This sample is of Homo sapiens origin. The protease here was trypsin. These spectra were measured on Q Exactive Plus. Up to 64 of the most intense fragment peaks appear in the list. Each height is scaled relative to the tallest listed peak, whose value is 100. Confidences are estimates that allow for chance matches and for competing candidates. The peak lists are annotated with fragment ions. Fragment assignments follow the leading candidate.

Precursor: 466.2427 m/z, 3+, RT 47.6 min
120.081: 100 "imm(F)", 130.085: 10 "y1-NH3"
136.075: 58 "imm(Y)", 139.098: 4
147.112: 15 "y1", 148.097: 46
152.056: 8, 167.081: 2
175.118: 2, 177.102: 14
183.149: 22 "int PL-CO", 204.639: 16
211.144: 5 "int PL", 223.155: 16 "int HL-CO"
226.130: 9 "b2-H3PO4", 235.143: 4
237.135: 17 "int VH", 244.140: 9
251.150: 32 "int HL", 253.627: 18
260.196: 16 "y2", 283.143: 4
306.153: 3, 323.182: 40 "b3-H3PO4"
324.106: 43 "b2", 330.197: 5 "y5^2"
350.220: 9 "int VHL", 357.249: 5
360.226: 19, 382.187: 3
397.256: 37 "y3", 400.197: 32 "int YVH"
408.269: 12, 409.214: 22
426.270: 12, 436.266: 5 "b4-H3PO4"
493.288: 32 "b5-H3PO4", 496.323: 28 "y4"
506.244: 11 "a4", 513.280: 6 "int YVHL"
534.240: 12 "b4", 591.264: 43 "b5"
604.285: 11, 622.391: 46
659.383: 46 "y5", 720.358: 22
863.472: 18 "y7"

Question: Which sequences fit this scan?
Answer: {"RS(+79.97)PLGFYVHLK": "99%"}

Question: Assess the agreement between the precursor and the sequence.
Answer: Calculated m/z 466.2428 implies an error of -0.1 ppm.

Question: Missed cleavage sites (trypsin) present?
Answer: The count is 1, after R1.

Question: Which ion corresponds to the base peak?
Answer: m/z 120.081 = imm(F); the immonium ion of phenylalanine.

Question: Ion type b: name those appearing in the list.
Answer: b2, b4 and b5.